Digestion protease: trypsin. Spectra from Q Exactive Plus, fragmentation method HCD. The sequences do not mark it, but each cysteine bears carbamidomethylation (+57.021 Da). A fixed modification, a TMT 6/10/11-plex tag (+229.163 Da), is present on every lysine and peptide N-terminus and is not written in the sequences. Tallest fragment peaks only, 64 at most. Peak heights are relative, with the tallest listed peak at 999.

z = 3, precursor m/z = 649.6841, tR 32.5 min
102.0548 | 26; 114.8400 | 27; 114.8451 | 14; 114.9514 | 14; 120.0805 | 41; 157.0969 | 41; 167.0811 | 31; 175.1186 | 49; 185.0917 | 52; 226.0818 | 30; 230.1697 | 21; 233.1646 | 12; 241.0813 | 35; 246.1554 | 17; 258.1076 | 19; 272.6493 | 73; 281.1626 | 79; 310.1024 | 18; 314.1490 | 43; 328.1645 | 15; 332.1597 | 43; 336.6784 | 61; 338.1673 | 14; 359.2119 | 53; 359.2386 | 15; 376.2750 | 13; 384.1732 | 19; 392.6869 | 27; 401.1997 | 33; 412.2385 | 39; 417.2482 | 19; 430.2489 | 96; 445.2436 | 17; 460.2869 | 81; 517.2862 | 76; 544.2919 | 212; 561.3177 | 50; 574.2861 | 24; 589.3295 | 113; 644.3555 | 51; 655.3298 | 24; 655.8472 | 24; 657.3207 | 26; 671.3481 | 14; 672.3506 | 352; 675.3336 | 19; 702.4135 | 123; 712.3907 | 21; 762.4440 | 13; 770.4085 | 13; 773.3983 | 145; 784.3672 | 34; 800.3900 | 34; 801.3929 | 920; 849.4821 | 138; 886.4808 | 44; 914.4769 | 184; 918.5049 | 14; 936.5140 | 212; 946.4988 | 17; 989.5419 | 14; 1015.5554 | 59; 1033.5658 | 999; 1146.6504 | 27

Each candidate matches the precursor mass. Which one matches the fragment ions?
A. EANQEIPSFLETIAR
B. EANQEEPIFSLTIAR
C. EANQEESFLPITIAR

Result: A, EANQEIPSFLETIAR.

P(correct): 99%
Annotated peaks: immonium E = 102.0548, immonium F = 120.0805, int(PS-CO) = 157.0969, int(PS-H2O) = 167.0811, y1 = 175.1186, int(PS) = 185.0917, whole tag = 230.1697, y2 = 246.1554, int(QE) = 258.1076, int(PSF-H2O) = 314.1490, int(PSF) = 332.1597, b1 = 359.2119, y3 = 359.2386, b2-H2O = 412.2385, b2 = 430.2489, int(IPSF) = 445.2436, y4 = 460.2869, y9^2+ = 517.2862, b3 = 544.2919, int(PSFLE) = 574.2861, y5 = 589.3295, a4 = 644.3555, b4-NH3 = 655.3298, b4 = 672.3506, int(PSFLET) = 675.3336, y6 = 702.4135, a5 = 773.3983, b5-NH3 = 784.3672, b5 = 801.3929, y7 = 849.4821, a6 = 886.4808, b6 = 914.4769, y8-H2O = 918.5049, y8 = 936.5140, y9-H2O = 1015.5554, y9 = 1033.5658, y10 = 1146.6504